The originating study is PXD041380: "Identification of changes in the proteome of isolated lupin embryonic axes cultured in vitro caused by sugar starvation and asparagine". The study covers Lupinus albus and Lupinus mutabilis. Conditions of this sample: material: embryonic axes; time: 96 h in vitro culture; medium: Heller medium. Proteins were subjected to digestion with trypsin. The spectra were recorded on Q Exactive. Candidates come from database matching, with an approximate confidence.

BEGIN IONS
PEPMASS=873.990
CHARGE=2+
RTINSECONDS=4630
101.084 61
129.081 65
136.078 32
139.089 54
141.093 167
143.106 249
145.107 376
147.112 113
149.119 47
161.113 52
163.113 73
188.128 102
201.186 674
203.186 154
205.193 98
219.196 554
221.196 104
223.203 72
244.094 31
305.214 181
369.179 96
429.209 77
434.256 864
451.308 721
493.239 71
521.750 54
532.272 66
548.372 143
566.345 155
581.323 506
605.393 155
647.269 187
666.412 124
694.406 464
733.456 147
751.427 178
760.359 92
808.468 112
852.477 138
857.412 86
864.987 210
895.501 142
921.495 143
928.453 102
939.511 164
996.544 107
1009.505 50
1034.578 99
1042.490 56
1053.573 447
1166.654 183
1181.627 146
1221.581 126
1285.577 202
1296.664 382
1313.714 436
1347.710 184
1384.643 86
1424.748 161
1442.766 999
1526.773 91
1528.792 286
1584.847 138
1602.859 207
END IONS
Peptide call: [iTRAQ8plex]-EFLGTSIEDK[iTRAQ8plex]
Confidence: very high
Intensity explained: 40%; Bond coverage: 8 of 9
Ion assignments:
m/z 305.21: tag ion
m/z 434.26: b1
m/z 566.35: y2
m/z 581.32: b2
m/z 666.41: a3
m/z 694.41: b3
m/z 751.43: b4
m/z 808.47: y4
m/z 852.48: b5
m/z 864.99: precursor-H2O^2
m/z 895.50: y5
m/z 921.50: b6-H2O
m/z 939.51: b6
m/z 996.54: y6
m/z 1034.58: b7-H2O
m/z 1053.57: y7
m/z 1166.65: y8
m/z 1181.63: b8
m/z 1296.66: b9
m/z 1313.71: y9